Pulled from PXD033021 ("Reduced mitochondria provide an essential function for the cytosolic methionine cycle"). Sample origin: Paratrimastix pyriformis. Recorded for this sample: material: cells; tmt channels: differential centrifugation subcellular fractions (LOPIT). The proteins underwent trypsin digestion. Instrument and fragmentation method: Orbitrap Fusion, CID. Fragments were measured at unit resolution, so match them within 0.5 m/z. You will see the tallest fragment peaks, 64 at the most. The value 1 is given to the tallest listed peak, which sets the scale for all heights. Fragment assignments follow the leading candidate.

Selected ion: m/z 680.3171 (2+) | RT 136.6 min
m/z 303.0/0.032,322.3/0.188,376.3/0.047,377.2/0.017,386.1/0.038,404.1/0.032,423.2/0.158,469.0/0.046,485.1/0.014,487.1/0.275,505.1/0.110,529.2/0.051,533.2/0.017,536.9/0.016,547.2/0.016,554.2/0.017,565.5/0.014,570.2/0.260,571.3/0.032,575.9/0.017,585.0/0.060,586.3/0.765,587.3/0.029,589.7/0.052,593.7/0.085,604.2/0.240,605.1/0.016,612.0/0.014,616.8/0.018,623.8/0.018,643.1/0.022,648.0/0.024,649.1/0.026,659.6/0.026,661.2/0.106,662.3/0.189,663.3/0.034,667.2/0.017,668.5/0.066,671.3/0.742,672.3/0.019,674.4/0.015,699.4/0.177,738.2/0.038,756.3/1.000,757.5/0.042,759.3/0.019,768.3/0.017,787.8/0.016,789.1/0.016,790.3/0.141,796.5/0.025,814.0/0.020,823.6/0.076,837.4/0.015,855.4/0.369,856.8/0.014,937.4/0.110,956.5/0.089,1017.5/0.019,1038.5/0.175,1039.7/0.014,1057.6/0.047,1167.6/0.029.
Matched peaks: 303.0: b2, 322.3: y2, 386.1: b3-H2O, 404.1: b3, 423.2: y3, 487.1: b4-H2O, 505.1: b4, 529.2: y9++, 570.2: y4, 571.3: y4 iso1, 586.3: b5-H2O, 587.3: b5-H2O iso1, 593.7: y10++, 604.2: b5, 605.1: b5 iso1, 661.2: b6, 671.3: parent-H2O++, 699.4: y5, 756.3: y6, 790.3: b7, 855.4: y7, 937.4: b8, 956.5: y8, 1038.5: b9, 1057.6: y9, 1167.6: b10-H2O
Top candidate: [Acetyl]-METTVGEFTFR - confident
Modified residues: acetylation on the N-terminus; Chemical formula: C60H90N14O20S; Error: +1.5 ppm; Share of listed intensity explained: 82%; Cleavages seen: 9 of 10; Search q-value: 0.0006; Observed mass: 1358.620 Da